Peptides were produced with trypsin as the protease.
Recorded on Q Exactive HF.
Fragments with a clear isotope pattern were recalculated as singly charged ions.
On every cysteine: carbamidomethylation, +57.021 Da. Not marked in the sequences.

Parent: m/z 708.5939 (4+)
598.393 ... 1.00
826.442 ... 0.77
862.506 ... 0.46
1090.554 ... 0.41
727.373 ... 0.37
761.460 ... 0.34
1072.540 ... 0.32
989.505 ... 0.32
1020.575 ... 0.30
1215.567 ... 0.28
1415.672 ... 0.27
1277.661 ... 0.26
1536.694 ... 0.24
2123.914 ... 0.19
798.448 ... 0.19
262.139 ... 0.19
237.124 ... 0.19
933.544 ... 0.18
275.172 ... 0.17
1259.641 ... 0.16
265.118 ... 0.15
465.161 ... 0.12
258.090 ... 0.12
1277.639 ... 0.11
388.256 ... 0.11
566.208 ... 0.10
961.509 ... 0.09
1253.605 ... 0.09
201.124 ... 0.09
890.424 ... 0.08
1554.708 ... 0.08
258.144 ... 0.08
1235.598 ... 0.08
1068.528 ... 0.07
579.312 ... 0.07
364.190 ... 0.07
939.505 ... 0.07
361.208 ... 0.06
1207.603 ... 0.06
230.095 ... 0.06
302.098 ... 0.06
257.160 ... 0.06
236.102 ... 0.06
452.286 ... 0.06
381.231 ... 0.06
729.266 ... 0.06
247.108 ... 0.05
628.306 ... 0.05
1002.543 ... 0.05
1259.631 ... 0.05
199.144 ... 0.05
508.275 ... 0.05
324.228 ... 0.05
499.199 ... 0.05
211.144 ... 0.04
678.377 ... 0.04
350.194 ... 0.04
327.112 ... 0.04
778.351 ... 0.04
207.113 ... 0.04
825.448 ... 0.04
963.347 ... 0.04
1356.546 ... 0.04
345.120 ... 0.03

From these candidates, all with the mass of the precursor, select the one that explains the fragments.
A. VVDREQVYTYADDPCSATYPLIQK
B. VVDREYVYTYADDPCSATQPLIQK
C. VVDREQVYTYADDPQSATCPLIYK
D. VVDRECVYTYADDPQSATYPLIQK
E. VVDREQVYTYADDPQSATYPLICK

Answer: A
Matched b and y ions by option: 17 for A, 4 for B, 10 for C, 9 for D and 10 for E.

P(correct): 99%
Fragment annotation: 598.393 y5, 826.442 b7, 862.506 y7, 1090.554 b9, 727.373 b6, 761.460 y6, 1072.540 b9-H2O, 989.505 b8, 1020.575 y9, 1277.661 y11, 1536.694 b13-H2O, 798.448 a7, 237.124 int. YT-CO, 933.544 y8, 275.172 y2, 1259.641 y11-H2O, 265.118 int. YT, 465.161 int. YADD, 258.090 int. PC, 388.256 y3, 961.509 a8, 1253.605 b10, 1554.708 b13, 258.144 y2-NH3, 1235.598 b10-H2O, 364.190 b6 2+, 230.095 int. PC-CO, 302.098 int. ADD, 257.160 y2-H2O, 452.286 int. PLIQ, 381.231 y6 2+, 247.108 int. YT-H2O, 199.144 b2, 324.228 int. PLI, 211.144 int. PL